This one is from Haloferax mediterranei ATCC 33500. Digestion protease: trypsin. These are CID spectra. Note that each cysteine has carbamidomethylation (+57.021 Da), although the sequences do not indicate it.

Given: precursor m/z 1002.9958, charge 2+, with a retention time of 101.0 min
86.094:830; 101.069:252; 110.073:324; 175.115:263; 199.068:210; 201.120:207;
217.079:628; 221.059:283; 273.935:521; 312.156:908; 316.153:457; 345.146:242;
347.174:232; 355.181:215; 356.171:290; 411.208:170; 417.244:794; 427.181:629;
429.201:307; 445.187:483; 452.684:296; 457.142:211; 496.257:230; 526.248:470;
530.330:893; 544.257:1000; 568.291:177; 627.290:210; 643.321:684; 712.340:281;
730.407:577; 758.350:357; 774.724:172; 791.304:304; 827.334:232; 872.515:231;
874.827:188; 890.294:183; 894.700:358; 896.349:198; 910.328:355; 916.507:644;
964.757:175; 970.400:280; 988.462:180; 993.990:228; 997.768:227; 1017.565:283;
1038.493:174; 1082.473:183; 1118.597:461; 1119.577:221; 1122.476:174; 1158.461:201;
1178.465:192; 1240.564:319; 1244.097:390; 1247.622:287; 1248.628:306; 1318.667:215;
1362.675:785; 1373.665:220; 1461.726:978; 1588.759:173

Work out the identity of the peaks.
y(3) +LER 417.24; y(4) +L 530.33; y(6) +AE 730.41; y(8) +SV 916.51; y(9) +T 1017.57; y(10) +T 1118.60; y(12) +DE 1362.68; y(13) +V 1461.73; b(2) +ES 217.08; b(4) +LD 445.19; b(5) +V 544.26; b(6) +V 643.32; b(7) +D 758.35; b(9) +ET 988.46; b(15) 1588.76; b(2)-H2O 199.07; b(3)-H2O 312.16; b(4)-H2O 427.18; b(5)-H2O 526.25; parent-H2O++ 993.99; imm(L/I) 86.09

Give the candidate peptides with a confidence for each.
ESLDVVDETTSVAELLER - 99%

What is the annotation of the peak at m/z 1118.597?
m/z 1118.597 is y(10): the last 10 residues (TTSVAELLER), charge 1+.

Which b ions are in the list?
b2, b4, b5, b6, b7, b9 and b15.